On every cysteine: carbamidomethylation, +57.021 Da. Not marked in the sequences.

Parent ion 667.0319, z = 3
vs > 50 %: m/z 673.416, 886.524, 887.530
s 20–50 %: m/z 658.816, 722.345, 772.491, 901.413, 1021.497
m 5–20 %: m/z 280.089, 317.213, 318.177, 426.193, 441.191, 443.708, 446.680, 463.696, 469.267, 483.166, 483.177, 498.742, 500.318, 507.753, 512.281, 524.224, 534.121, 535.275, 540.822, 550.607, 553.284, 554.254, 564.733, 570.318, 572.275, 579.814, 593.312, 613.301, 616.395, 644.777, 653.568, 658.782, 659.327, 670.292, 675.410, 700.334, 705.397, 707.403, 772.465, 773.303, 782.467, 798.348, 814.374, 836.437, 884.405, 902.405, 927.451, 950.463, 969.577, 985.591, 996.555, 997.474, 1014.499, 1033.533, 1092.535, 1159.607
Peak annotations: 317.213 -> y(3) +GLK, 616.395 -> y(6) +SIV, 673.416 -> y(7) +G, 772.491 -> y(8) +V, 886.524 -> y(9) +N, 985.591 -> y(10) +V, 572.275 -> b(5), 700.334 -> b(6) +Q, 814.374 -> b(8) +GG, 901.413 -> b(9) +S, 1014.499 -> b(10) +I, 705.397 -> y(15)-H2O++, 997.474 -> b(10)-NH3, 887.530 -> y(9) M+1
Top hit: AMIQQQGGSIVNVGSIVGLK
Confidence: firm, 99%
Modifications: none
Formula: C86H151N25O27S
Calculated mass: 1998.0932 Da
Error: -9.7 ppm
Intensity explained: 40%
Bonds covered: 10 of 19
Residues the ladder does not order: A1-Q5, S15-V17, G18-K20

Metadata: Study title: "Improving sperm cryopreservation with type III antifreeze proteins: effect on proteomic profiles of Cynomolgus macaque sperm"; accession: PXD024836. Enzyme: trypsin. Instrument | timsTOF Pro.